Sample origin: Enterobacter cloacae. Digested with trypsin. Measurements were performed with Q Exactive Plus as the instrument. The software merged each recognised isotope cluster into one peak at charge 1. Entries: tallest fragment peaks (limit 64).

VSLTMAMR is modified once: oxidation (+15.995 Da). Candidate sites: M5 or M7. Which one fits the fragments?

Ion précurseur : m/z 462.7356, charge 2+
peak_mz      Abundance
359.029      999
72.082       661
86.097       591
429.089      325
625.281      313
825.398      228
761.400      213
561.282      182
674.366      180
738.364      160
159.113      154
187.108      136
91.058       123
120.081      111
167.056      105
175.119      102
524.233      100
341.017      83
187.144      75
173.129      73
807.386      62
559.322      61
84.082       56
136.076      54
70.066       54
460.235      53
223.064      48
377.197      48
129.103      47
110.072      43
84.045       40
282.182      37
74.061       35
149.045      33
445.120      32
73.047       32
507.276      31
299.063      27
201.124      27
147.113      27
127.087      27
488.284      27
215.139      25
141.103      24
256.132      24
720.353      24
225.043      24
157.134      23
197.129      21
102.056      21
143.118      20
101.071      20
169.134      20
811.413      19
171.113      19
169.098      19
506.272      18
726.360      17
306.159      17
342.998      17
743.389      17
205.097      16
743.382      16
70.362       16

M5 fits y_2 at 306.159 and y_3 at 377.197; the alternative, M7, fails to. The peptide is VSLTM[Oxidation]AMR; the site is M5.

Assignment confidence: very high
Matched peaks: 175.119 y_1 | 306.159 y_2 | 377.197 y_3 | 524.233 y_4 | 625.281 y_5 | 738.364 y_6 | 825.398 y_7 | 187.108 b_2 | 460.235 y_4-CH4SO | 561.282 y_5-CH4SO | 674.366 y_6-CH4SO | 720.353 y_6-H2O | 761.400 y_7-CH4SO | 807.386 y_7-H2O | 169.098 b_2-H2O | 282.182 b_3-H2O | 159.113 a_2 | 173.129 int. SL-CO | 187.144 int. LT-CO | 197.129 int. LT-H2O | 201.124 int. SL | 215.139 int. LT | 72.082 imm V | 74.061 imm T | 86.097 imm L/I